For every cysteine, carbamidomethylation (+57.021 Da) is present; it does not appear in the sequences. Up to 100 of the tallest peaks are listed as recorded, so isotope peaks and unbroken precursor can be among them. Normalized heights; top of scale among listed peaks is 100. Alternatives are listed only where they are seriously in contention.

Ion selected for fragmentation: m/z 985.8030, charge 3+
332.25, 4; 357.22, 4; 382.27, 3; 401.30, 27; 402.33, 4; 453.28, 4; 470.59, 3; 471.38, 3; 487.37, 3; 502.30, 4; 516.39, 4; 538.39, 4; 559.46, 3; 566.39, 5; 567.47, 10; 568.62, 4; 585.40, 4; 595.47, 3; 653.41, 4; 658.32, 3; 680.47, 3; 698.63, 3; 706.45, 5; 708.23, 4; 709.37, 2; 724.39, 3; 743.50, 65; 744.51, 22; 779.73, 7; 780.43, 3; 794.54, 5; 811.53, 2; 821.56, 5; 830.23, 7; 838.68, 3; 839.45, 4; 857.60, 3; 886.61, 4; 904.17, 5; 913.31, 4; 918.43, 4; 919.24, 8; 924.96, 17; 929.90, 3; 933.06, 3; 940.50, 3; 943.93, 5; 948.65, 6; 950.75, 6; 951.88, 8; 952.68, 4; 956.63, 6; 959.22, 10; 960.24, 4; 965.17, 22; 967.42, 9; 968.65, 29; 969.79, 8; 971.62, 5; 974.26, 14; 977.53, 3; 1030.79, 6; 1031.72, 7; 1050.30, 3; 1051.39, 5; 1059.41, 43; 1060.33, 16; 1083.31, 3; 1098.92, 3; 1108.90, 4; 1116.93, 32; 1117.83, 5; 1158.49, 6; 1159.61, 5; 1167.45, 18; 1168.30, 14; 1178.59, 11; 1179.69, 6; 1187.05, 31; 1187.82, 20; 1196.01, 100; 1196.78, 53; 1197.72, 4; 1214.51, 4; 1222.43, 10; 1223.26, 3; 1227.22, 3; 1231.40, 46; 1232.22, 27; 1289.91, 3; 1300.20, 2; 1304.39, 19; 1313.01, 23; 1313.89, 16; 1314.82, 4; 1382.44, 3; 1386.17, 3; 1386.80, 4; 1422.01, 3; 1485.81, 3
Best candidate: LAM[Oxidation]YAGTDGSSNLTGSVSEDLNRPNIEK, 99%
PTMs: oxidation on M3
Calculated monoisotopic mass: 2954.3927 Da
Error: -1.9 ppm
Bonds covered: 9 of 27
Residues the ladder does not order: L1-A2, G6-T7, G9-N12, L13-R23, N25-K28
Assignments: b3 = 332.25 | b5 = 566.39 | b7 = 724.39 | b8 = 839.45 | y16++ = 886.61 | y20++ = 1059.41 | y21++ = 1116.93 | b12-NH3 or y22++ = 1167.45 | b23++ = 1178.59 | y23-H2O++ or y23-NH3++ = 1187.05 | y23++ = 1196.01 | y24-H2O++ or y24-NH3++ = 1222.43 | b24++ = 1227.22 | y24++ = 1231.40 | y25++ = 1313.01 | y26++ = 1386.17

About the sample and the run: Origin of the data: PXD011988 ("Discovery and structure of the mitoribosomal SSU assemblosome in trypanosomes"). Taxon: Trypanosoma brucei brucei TREU927. Experimental condition: strain: TREU927; material: affinity-purified mitoribosomal small subunit assembly intermediate. Digestion: trypsin. Recorded on LTQ Orbitrap Elite. The fragment scans are low resolution (about ±0.5 m/z).